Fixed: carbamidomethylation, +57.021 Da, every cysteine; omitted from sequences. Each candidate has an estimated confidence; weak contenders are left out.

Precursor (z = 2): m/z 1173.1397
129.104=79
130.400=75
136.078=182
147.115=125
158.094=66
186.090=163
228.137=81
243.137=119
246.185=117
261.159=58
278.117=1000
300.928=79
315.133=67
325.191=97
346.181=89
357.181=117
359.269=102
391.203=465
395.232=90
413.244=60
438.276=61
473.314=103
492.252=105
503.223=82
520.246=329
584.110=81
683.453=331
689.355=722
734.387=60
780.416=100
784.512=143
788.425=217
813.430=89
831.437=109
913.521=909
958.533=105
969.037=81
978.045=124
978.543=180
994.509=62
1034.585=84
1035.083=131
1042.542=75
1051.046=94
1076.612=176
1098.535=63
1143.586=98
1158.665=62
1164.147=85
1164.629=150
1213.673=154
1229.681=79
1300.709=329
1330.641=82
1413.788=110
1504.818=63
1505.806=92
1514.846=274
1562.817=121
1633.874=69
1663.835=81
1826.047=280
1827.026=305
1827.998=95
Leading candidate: YNIEPTITISHYETPLNLVK (confident)
Formula: C108H169N25O33; Calculated monoisotopic mass: 2344.2315 Da; Error: +14.2 ppm; Cleavages seen: 13 of 19; Precursor neutral mass: 2344.265 Da
Peaks accounted for:
278.117  b(2)
913.521  y(16)^2
391.203  b(3)
683.453  y(6)
520.246  b(4)
1300.709  y(11)
1826.047  y(16)
1514.846  y(13)
136.078  immonium Y
978.543  y(17)^2 iso1
1076.612  y(9)
1213.673  y(10)
1164.629  precursor-17^2
1035.083  y(18)^2 iso1
147.115  y(1)
978.045  y(17)^2
243.137  internal IE
246.185  y(2)
357.181  internal NIE
1413.788  y(12)
831.437  b(7)
492.252  a(4)
473.314  y(4)
359.269  y(3)
325.191  internal PLN
813.430  b(7)-18
1034.585  y(18)^2
503.223  b(4)-17
969.037  y(17)-18^2
228.137  internal NI
129.104  y(1)-18
438.276  internal PLNL
413.244  internal PTIT

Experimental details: Sample details: material: bacterial cells; medium: meat simulation medium; time: exponential growth phase. Protein digestion was performed with trypsin. Instrument: Q Exactive HF-X, HCD.